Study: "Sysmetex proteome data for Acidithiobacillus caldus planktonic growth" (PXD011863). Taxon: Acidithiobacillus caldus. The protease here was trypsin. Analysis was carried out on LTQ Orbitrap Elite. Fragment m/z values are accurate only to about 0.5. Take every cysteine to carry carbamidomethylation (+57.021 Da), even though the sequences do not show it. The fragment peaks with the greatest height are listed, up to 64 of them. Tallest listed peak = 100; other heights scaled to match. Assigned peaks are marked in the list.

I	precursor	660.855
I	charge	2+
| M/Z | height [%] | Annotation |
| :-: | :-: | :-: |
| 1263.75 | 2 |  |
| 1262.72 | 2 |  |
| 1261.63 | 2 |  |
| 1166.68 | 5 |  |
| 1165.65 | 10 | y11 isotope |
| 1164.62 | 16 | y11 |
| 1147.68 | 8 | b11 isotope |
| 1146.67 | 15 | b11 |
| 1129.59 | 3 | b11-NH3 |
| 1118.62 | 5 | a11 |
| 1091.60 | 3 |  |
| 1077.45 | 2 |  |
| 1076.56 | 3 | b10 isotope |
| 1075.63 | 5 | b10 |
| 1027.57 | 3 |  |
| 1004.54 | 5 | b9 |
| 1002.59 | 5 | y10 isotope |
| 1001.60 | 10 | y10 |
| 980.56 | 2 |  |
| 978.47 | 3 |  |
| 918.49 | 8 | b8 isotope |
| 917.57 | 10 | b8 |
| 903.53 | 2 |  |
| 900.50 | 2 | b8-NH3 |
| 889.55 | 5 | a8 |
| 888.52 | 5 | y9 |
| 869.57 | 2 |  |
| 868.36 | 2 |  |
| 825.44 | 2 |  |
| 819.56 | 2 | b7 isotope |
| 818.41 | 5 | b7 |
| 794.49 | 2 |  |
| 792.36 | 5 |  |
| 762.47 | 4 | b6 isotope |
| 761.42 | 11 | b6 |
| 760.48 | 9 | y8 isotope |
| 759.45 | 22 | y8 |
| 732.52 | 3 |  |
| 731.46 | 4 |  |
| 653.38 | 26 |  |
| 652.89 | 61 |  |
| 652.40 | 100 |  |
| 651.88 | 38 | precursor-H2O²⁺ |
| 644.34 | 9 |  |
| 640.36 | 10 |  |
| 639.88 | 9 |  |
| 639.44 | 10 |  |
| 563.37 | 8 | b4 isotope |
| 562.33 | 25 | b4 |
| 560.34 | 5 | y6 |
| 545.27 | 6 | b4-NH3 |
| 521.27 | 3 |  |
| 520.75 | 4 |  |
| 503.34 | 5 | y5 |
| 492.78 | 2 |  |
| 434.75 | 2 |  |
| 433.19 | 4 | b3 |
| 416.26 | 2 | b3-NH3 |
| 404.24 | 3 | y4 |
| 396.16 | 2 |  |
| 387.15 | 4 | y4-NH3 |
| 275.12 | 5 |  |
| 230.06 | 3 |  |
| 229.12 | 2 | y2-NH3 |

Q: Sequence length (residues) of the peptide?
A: It has 12 residues.

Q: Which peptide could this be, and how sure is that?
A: RYLEAQGVSAAR
P(correct): 99%

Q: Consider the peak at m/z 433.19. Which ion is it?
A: The m/z 433.19 peak is b3, meaning the first 3 residues (RYL), charge 1+.

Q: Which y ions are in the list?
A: y4, y5, y6, y8, y9, y10 and y11.